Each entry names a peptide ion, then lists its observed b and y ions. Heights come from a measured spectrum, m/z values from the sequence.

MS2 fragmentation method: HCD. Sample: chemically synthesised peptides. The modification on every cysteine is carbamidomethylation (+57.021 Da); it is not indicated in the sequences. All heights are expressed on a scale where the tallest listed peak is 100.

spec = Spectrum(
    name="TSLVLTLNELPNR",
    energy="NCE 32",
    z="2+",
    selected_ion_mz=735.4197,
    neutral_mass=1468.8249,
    data={175.119: (16, "y1"), 189.087: (11, "b2"), 302.171: (32, "b3"), 386.215: (46, "y3"), 401.239: (23, "b4"), 499.299: (21, "y4"), 628.341: (12, "y5"), 742.384: (45, "y6"), 855.468: (42, "y7"), 956.516: (81, "y8"), 1069.600: (100, "y9"), 1168.668: (24, "y10")}
)

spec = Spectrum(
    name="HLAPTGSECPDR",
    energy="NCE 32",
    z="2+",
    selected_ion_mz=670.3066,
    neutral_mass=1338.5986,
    data={175.119: (10, "y1"), 251.150: (90, "b2"), 322.187: (26, "b3"), 387.199: (1, "y3"), 509.717: (11, "y9(2+)"), 545.235: (5, "y10(2+)"), 547.229: (7, "y4"), 763.304: (1, "y6"), 820.325: (4, "y7"), 921.373: (6, "y8"), 1018.426: (95, "y9"), 1089.463: (100, "y10"), 1202.547: (21, "y11")}
)

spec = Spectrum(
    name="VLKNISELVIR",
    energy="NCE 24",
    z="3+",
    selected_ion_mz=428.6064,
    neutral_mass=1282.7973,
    data={175.119: (22, "y1"), 194.139: (5, "y3(2+)"), 213.160: (25, "b2"), 250.681: (10, "y4(2+)"), 288.203: (49, "y2"), 315.203: (1, "y5(2+)"), 328.211: (6, "b6(2+)"), 358.719: (1, "y6(2+)"), 387.271: (100, "y3"), 392.732: (10, "b7(2+)"), 415.261: (4, "y7(2+)"), 449.274: (2, "b8(2+)"), 455.298: (10, "b4"), 500.355: (91, "y4"), 536.330: (86, "y9(2+)"), 568.382: (14, "b5"), 592.872: (52, "y10(2+)"), 629.398: (74, "y5"), 655.414: (8, "b6"), 716.430: (30, "y6"), 784.456: (34, "b7"), 829.514: (7, "y7"), 897.540: (6, "b8"), 943.557: (25, "y8")}
)

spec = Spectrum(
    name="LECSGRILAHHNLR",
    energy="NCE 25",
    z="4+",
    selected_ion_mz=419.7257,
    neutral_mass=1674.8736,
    data={175.119: (4, "y1"), 243.134: (8, "b2"), 270.156: (17, "y4(2+)"), 288.203: (1, "y2"), 338.686: (5, "y5(2+)"), 374.204: (1, "y6(2+)"), 396.235: (1, "y10(3+)"), 425.246: (7, "y11(3+)"), 478.590: (100, "y12(3+)"), 487.288: (1, "y8(2+)"), 501.261: (1, "b13(3+)"), 521.604: (79, "y13(3+)"), 539.305: (13, "y4"), 593.849: (3, "y10(2+)"), 637.365: (7, "y11(2+)"), 676.364: (3, "y5"), 717.381: (1, "y12(2+)"), 747.401: (2, "y6"), 1000.524: (1, "b9")}
)

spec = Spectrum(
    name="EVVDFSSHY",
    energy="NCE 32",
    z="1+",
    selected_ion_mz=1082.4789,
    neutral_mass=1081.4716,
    data={229.118: (19, "b2"), 319.140: (100, "y2"), 328.187: (5, "b3"), 406.172: (41, "y3"), 443.214: (17, "b4"), 493.204: (34, "y4"), 590.282: (10, "b5"), 640.273: (40, "y5"), 677.314: (4, "b6"), 755.299: (23, "y6"), 764.346: (2, "b7"), 854.368: (11, "y7"), 901.405: (17, "b8"), 953.436: (3, "y8")}
)

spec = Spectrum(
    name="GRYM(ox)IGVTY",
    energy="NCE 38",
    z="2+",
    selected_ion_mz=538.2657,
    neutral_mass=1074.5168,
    data={182.081: (100, "y1"), 214.130: (7, "b2"), 262.618: (7, "b4(2+)"), 283.129: (65, "y2"), 319.160: (2, "b5(2+)"), 347.671: (5, "b6(2+)"), 377.193: (7, "b3"), 524.229: (30, "b4"), 637.313: (12, "b5"), 694.334: (50, "b6"), 793.403: (33, "b7"), 894.450: (8, "b8")}
)

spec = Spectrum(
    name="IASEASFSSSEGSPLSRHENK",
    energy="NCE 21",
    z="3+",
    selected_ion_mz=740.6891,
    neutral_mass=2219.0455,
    data={185.128: (37, "b2"), 261.156: (1, "y2"), 272.160: (5, "b3"), 401.203: (7, "b4"), 472.240: (6, "b5"), 490.767: (1, "y8(2+)"), 559.272: (2, "b6"), 562.794: (2, "y10(2+)"), 627.315: (1, "y11(2+)"), 670.831: (2, "y12(2+)"), 706.341: (2, "b7"), 714.347: (5, "y13(2+)"), 757.863: (19, "y14(2+)"), 831.398: (14, "y15(2+)"), 874.914: (43, "y16(2+)"), 910.432: (33, "y17(2+)"), 915.935: (1, "b18(2+)"), 974.953: (13, "y18(2+)"), 980.456: (1, "b19(2+)"), 1018.469: (100, "y19(2+)"), 1053.988: (28, "y20(2+)")}
)

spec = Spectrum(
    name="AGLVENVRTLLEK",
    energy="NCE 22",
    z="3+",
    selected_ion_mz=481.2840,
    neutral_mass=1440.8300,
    data={129.066: (6, "b2"), 147.113: (1, "y1"), 242.150: (12, "b3"), 276.155: (1, "y2"), 341.218: (3, "b4"), 380.240: (1, "y6(2+)"), 389.239: (1, "y3"), 420.240: (1, "b8(2+)"), 429.774: (1, "y7(2+)"), 470.261: (1, "b5"), 486.795: (4, "y8(2+)"), 527.306: (1, "b10(2+)"), 551.317: (49, "y9(2+)"), 583.848: (1, "b11(2+)"), 600.851: (100, "y10(2+)"), 603.371: (1, "y5"), 648.370: (1, "b12(2+)"), 657.393: (38, "y11(2+)"), 685.904: (57, "y12(2+)"), 858.541: (1, "y7"), 972.584: (1, "y8")}
)

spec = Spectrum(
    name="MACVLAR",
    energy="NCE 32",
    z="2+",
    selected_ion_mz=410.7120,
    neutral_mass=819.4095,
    data={175.119: (24, "y1"), 203.085: (15, "b2"), 246.156: (12, "y2"), 309.673: (6, "y5(2+)"), 345.192: (1, "y6(2+)"), 359.240: (40, "y3"), 363.116: (11, "b3"), 458.309: (45, "y4"), 618.339: (100, "y5"), 689.376: (76, "y6")}
)

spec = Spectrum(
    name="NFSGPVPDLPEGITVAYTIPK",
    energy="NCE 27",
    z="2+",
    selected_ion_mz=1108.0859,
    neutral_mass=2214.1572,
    data={147.113: (3, "y1"), 244.166: (27, "y2"), 262.119: (10, "b2"), 349.151: (4, "b3"), 406.172: (4, "b4"), 458.297: (4, "y4"), 503.225: (3, "b5"), 602.293: (30, "b6"), 621.361: (6, "y5"), 692.398: (7, "y6"), 791.466: (2, "y7"), 807.443: (33, "y15(2+)"), 892.514: (8, "y8"), 905.503: (10, "y17(2+)"), 927.457: (15, "b9"), 934.014: (18, "y18(2+)"), 977.530: (15, "y19(2+)"), 1051.064: (2, "y20(2+)"), 1062.619: (5, "y10"), 1288.715: (58, "y12"), 1401.799: (13, "y13"), 1516.826: (3, "y14"), 1523.774: (3, "b15"), 1613.879: (100, "y15"), 1810.000: (3, "y17"), 1954.053: (3, "y19"), 1972.006: (3, "b19")}
)